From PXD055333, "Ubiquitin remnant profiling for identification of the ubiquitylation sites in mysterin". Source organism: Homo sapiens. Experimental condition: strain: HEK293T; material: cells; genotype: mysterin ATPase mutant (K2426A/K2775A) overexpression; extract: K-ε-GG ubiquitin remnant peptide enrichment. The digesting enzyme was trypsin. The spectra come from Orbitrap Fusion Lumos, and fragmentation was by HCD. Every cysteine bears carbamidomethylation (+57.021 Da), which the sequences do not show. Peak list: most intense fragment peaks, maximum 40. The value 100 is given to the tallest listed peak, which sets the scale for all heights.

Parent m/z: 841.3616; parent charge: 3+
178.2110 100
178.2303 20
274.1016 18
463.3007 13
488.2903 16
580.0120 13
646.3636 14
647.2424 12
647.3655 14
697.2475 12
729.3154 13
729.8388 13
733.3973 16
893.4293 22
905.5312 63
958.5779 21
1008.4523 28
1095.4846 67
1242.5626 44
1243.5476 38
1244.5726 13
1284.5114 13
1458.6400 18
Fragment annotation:
488.2903 y3 +K(gg)AR
646.3636 y5 +SA
733.3973 y6 +S
893.4293 y7 +C
1008.4523 y8 +D
1095.4846 y9 +S
1242.5626 y10 +F
729.3154 y12^2 +SQ
274.1016 b3 +SGE
647.2424 b6-H2O
Likeliest peptide: SGEEDFESLASQFSDCSSAK(gg)AR
Confidence: fairly high
Competing matches: none in contention
Modifications: a diglycine remnant of ubiquitin on K20; Monoisotopic mass: 2521.0663 Da; Backbone bonds with an ion: 9 of 21; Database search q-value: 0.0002; Protein match: Peptidyl-prolyl cis-trans isomerase NIMA-interacting 1 (PIN1, Q13526); Protein's organism: Homo sapiens; Residues whose order the peaks leave open: S1-E3, E4-A10, S11-Q12, S18-A19, K20-R22